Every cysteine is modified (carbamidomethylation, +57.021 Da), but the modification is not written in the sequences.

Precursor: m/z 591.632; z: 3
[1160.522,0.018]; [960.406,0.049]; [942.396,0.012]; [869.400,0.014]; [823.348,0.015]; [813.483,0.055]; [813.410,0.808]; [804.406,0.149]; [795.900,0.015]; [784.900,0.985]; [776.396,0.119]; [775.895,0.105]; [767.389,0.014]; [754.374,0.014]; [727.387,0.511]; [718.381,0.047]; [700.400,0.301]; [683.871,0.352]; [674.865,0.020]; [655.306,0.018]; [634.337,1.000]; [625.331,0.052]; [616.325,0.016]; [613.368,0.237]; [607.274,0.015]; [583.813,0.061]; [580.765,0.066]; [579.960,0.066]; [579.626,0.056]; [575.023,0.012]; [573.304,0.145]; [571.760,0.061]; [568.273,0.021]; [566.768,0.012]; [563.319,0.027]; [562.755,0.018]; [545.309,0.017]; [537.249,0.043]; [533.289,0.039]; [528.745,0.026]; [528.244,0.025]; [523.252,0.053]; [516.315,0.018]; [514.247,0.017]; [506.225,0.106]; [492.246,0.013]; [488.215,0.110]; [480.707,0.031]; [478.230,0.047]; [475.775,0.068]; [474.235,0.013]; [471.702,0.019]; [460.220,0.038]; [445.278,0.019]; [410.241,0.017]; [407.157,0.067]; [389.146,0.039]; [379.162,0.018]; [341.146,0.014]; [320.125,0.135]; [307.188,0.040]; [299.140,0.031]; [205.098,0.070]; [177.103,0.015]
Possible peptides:
* FGDSVTTDHISPAGAIGK | 99%
Theoretical neutral mass: 1771.8741 Da
Bonds covered: 13 of 17
Protein match: Aconitate hydratase A (acnA, P63433)
Species: Staphylococcus aureus
Observed mass: 1771.874 Da
Residues whose order the peaks leave open: G14-K18
Fragment ions:
[1160.522,0.018] <b11+>; [960.406,0.049] <b9+>; [942.396,0.012] <b9-H2O+>; [869.400,0.014] <?>; [823.348,0.015] <b8+>; [813.483,0.055] <y9+>; [813.410,0.808] <y17++>; [804.406,0.149] <y17-H2O++>; [795.900,0.015] <?>; [784.900,0.985] <y16++>; [776.396,0.119] <y16-H2O++ isotope>; [775.895,0.105] <y16-H2O++>; [767.389,0.014] <?>; [754.374,0.014] <?>; [727.387,0.511] <y15++>; [718.381,0.047] <y15-H2O++>; [700.400,0.301] <y8+>; [683.871,0.352] <y14++>; [674.865,0.020] <y14-H2O++>; [655.306,0.018] <?>; [634.337,1.000] <y13++>; [625.331,0.052] <y13-H2O++>; [616.325,0.016] <?>; [613.368,0.237] <y7+>; [607.274,0.015] <b6+>; [583.813,0.061] <y12++>; [580.765,0.066] <b11++>; [579.960,0.066] <?>; [579.626,0.056] <?>; [575.023,0.012] <?>; [573.304,0.145] <?>; [571.760,0.061] <b11-H2O++>; [568.273,0.021] <?>; [566.768,0.012] <?>; [563.319,0.027] <?>; [562.755,0.018] <?>; [545.309,0.017] <?>; [537.249,0.043] <b10++>; [533.289,0.039] <y11++>; [528.745,0.026] <b10-H2O++ isotope>; [528.244,0.025] <b10-H2O++>; [523.252,0.053] <?>; [516.315,0.018] <y6+>; [514.247,0.017] <?>; [506.225,0.106] <b5+>; [492.246,0.013] <?>; [488.215,0.110] <b5-H2O+>; [480.707,0.031] <b9++>; [478.230,0.047] <a5+>; [475.775,0.068] <y10++>; [474.235,0.013] <?>; [471.702,0.019] <b9-H2O++>; [460.220,0.038] <?>; [445.278,0.019] <y5+>; [410.241,0.017] <int. PAGAI>; [407.157,0.067] <b4+>; [389.146,0.039] <b4-H2O+>; [379.162,0.018] <a4+>; [341.146,0.014] <?>; [320.125,0.135] <b3+>; [307.188,0.040] <y7++>; [299.140,0.031] <?>; [205.098,0.070] <b2+>; [177.103,0.015] <a2+>

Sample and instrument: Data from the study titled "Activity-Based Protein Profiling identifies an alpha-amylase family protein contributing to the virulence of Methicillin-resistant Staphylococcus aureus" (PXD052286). Sample species: Staphylococcus aureus. Activity-based protein profiling was used to find active retaining glycosidases in methicillin-resistant Staphylococcus aureus as possible drug targets. Live USA300 JE2 cells were labelled with a cocktail of three biotinylated glycosidase probes or with DMSO vehicle, in three biological replicates, and the probe-bound proteins were enriched on streptavidin and identified by LC-MS/MS. Candidate enzymes were then tested by CRISPRi silencing for growth, biofilm formation and virulence. Live cells labelled with biotinylated probes (2 µM) or DMSO, lysed in RIPA, streptavidin enrichment, on-bead trypsin digestion, C18 cleanup; nanoLC C18 60 min gradient, Orbitrap Exploris 480 DDA Top20; Proteome Discoverer 2.5. Conditions of this sample: strain: USA300 JE2; material: cells; medium: tryptic soy agar with 100 mM MgCl2; time: 24 h growth; extract: streptavidin enrichment of probe-labelled proteins. The proteins were cleaved with trypsin. MS/MS fragmentation: CID.